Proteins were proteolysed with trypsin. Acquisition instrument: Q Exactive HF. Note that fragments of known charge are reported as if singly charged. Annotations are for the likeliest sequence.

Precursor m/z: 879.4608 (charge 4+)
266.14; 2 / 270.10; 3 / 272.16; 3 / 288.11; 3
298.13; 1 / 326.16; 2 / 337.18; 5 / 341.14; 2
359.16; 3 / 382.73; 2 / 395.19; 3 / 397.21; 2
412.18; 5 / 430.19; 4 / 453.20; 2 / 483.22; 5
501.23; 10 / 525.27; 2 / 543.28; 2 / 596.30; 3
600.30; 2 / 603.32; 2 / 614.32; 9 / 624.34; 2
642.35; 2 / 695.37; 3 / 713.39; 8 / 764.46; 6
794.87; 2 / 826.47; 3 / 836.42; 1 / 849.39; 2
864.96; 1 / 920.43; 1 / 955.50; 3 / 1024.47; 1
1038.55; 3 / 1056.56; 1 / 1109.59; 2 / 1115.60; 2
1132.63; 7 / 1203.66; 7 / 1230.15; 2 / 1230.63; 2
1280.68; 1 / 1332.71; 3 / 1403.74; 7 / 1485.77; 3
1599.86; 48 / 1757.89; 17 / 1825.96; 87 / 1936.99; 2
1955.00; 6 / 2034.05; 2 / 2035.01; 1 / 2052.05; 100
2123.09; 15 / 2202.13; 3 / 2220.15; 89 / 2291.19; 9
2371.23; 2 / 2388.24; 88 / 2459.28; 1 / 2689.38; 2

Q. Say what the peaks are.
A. 2052.05: y(20), 2220.15: y(22), 2388.24: y(24), 1825.96: y(18), 1599.86: y(16), 2123.09: y(21), 501.23: b(6), 2291.19: y(23), 614.32: b(7), 713.39: b(8), 1203.66: y(12), 1403.74: y(14), 1132.63: y(11), 764.46: y(7), 1955.00: y(19), 412.18: b(5)-H2O, 483.22: b(6)-H2O, 430.19: b(5), 826.47: b(9), 1332.71: y(13), 1038.55: b(11)-H2O, 359.16: b(4), 1485.77: y(15)-NH3, 2202.13: y(22)-H2O, 695.37: b(8)-H2O, 395.19: internal-PAPE, 2371.23: y(24)-NH3, 1936.99: y(19)-H2O, 382.73: y(7)++, 1109.59: b(12)-H2O, 397.21: internal-EPVA, 2034.05: y(20)-H2O, 453.20: internal-PEPE, 2689.38: y(27), 1115.60: y(11)-NH3, 1230.15: y(25)++, 864.96: y(17)++, 1056.56: b(11), 2459.28: y(25)

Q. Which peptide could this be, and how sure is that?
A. {"ASEAAAIVLETAPAPAPEPEPVAEAPAAEPAPARPR": 0.99}

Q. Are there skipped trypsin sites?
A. No site was missed.

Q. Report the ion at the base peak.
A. The m/z 2052.05 peak is y(20), meaning the last 20 residues (PEPEPVAEAPAAEPAPARPR), charge 1+.

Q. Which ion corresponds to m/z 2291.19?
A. m/z 2291.19 is labelled y(23), which refers to the last 23 residues (APAPEPEPVAEAPAAEPAPARPR), charge 1+.